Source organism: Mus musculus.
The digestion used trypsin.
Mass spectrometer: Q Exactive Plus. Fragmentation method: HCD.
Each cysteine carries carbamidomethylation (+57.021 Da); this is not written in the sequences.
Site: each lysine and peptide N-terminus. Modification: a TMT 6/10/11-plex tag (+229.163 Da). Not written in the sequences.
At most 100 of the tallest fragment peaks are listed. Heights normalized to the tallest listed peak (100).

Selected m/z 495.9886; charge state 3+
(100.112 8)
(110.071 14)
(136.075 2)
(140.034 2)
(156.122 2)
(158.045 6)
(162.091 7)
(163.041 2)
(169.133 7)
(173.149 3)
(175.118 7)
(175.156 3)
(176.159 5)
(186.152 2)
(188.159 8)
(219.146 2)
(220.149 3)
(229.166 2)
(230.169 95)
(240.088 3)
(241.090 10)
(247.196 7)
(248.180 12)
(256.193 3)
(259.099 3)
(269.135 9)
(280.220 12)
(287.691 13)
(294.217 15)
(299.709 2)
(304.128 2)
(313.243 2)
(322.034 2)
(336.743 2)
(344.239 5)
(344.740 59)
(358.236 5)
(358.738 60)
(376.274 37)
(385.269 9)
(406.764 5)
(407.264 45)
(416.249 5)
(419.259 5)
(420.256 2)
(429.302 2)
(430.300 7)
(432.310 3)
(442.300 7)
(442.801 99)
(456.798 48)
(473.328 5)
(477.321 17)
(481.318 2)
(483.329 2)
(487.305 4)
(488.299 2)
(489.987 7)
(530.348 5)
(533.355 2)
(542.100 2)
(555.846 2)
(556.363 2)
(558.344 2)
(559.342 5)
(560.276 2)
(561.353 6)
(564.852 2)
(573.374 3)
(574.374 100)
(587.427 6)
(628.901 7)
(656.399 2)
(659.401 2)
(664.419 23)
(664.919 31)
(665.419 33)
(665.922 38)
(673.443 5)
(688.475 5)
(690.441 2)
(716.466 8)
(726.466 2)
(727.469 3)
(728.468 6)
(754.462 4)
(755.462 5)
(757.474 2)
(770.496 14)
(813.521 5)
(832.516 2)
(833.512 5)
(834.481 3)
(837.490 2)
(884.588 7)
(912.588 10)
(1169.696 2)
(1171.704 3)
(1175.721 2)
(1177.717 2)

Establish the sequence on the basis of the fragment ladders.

The neutral mass calculated from the precursor m/z 495.9886 and charge 3+ is 1484.944 Da.

Here is the y series, read from the C-terminus and starting from water plus a proton (19.018):
y1 376.274: +357.256 = K(+229.16)
y2 477.321: +101.047 = T
y3 574.374: +97.053 = P
y4 673.443: +99.069 = V
y5 770.496: +97.053 = P
Difference between MH+ and the last y ion: 715.46 = a gap, perhaps E + K(+229.16), after taking off the terminal +229.16

b-ion series, N-terminus onward, starting at 1.007 (a proton):
b1 587.427: +586.420 = K(+229.16) with the terminal +229.16
b2 716.466: +129.039 = E
b3 813.521: +97.055 = P
b4 912.588: +99.067 = V
Going from the last b ion to the whole peptide (MH+ minus water): 555.35 = unidentified residues

The match is KEPVPTK (calculated mass 1484.953 Da).

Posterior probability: 99%
Explained peaks: {"376.27": "y1", "477.32": "y2", "574.37": "y3", "287.69": "y3^2", "673.44": "y4", "770.50": "y5", "587.43": "b1", "294.22": "b1^2", "716.47": "b2", "358.74": "b2^2", "813.52": "b3", "407.26": "b3^2", "912.59": "b4", "456.80": "b4^2", "555.85": "b6^2", "556.36": "y3-18", "688.48": "a2", "884.59": "a4", "489.99": "precursor-18^3", "230.17": "whole tag"}